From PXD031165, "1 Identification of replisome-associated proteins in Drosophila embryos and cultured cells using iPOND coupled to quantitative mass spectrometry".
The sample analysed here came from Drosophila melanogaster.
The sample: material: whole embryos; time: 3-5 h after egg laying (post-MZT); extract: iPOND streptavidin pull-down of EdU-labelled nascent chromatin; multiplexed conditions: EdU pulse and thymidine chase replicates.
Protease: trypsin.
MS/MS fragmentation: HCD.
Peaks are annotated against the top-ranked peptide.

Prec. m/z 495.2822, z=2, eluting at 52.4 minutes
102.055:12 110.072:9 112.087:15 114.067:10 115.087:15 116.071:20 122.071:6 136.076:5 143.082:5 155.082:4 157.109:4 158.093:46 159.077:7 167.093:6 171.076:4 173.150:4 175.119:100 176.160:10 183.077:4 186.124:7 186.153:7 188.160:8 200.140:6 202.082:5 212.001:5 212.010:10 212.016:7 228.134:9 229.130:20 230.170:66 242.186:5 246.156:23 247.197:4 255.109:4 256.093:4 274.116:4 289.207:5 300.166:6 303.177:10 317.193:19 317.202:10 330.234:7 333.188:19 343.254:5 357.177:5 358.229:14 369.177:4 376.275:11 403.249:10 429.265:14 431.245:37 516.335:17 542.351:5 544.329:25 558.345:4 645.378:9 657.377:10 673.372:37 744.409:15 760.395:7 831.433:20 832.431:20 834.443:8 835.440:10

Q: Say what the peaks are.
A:
175.119,y1
246.156,y2
317.193,y3
317.202,b1
431.245,b2
544.329,b3
673.372,b4
744.409,b5
157.109,y1-H2O
158.093,y1-NH3
229.130,y2-NH3
300.166,y3-NH3
289.207,a1
403.249,a2
516.335,a3
645.378,a4
115.087,internal-AA-CO
143.082,internal-AA
200.140,internal-NL-CO
228.134,internal-NL
357.177,internal-NLE
102.055,imm(E)
112.087,imm(R-NH3)
230.170,tag ion

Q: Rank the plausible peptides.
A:
1. [+229.1629]-SNLEAAR (very strong)

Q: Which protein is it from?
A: LD24721p (Sgt, Q9VJD4), residues 222 to 228.

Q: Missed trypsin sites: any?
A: Missed cleavages: none.